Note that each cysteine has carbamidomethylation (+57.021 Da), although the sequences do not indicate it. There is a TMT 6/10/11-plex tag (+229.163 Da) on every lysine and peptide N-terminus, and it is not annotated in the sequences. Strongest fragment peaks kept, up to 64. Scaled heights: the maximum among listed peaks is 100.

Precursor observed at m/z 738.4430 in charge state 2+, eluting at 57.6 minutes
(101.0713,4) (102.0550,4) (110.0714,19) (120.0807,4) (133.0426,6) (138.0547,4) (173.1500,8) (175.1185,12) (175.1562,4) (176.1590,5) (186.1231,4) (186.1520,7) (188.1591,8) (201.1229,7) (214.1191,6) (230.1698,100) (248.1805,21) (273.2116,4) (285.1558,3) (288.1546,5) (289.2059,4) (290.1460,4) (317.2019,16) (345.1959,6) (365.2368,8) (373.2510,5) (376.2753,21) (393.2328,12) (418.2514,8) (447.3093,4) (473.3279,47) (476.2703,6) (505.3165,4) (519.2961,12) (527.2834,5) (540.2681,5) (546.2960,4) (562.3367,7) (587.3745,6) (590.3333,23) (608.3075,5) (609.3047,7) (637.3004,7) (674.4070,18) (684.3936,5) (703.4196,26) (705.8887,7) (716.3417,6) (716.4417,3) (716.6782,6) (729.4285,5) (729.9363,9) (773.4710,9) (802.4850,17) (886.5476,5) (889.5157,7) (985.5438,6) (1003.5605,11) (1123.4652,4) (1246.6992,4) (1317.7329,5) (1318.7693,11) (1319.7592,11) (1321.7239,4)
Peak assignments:
376.28	y1
473.33	y2
587.37	y3
674.41	y4
773.47	y5
886.55	y6
317.20	b1
418.25	b2
519.30	b3
590.33	b4
703.42	b5
802.49	b6
889.52	b7
1003.56	b8
985.54	b8-H2O
289.21	a1
562.34	a4
729.94	precursor-NH3²⁺
230.17	whole tag
Candidates, best first: {"STTALVSNPK": "99%"}
Modified residues: only the fixed ones | Molecular formula: C59[13C]8H116N14[15N]2O20 | Monoisotopic mass: 1474.8761 Da | Error: -3.1 ppm | Intensity explained: 55% | Cleavages seen: 9 of 9 | Neutral mass: 1474.871 Da | Peptide ends: one end was not made by the enzyme | Stretches of unproven order: none

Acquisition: The sample originates from Canis lupus familiaris. Conditions of this sample: material: cerebrospinal fluid; multiplexed groups: intervertebral disc herniation and healthy control, with pooled internal standard. Enzymatic digestion was performed using trypsin. Note that the instrument was Q Exactive Plus.